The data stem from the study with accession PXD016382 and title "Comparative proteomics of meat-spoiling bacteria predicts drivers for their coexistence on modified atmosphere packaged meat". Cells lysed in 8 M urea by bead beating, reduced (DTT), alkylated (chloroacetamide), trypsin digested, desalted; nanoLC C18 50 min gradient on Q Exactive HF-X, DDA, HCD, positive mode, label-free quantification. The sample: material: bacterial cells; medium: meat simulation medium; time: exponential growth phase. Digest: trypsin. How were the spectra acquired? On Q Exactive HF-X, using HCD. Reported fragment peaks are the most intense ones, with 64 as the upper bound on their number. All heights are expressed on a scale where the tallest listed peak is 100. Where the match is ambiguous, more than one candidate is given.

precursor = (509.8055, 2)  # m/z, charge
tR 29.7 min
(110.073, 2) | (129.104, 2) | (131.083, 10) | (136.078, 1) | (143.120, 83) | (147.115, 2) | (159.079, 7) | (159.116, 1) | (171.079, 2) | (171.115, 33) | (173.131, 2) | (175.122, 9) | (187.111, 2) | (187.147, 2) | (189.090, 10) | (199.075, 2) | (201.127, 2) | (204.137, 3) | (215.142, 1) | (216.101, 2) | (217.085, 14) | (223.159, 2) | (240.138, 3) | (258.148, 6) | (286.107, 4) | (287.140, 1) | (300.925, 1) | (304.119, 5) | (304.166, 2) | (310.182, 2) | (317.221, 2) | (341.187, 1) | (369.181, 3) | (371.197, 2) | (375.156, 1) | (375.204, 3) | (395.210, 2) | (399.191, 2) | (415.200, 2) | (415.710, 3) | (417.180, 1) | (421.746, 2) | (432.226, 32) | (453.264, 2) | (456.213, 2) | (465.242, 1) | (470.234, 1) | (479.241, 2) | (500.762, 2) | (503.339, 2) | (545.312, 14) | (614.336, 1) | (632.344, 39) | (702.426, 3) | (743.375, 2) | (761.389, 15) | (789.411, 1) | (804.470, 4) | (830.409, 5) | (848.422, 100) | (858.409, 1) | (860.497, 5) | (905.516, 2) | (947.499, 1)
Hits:
#1 ITDSVSLRK, probability 90%
Mods: none
Chemical formula: C43H79N13O15
Calculated monoisotopic mass: 1017.5819 Da
Precursor error: +14.3 ppm
Protein: Trypsin-like peptidase domain-containing protein (RAK27_14345, A0AAW9KCJ5)
Taxon: Carnobacterium maltaromaticum
Measured neutral mass: 1017.596 Da
Stretches of unproven order: D3-V5, S6-R8
Labelled peaks: 804.470 y7, 399.191 b4-18, 453.264 y8^2+, 905.516 y8, 129.104 y1-18, 147.115 y1, 187.147 a2, 503.339 y4, 215.142 b2
Likely also present: AVSESLGAER [z=2] - 171.115 b2, 175.122 y1, 258.148 b3, 304.166 y2, 375.204 y3, 432.226 y4, 545.312 y5, 632.344 y6, 761.389 y7, 848.422 y8, 947.499 y9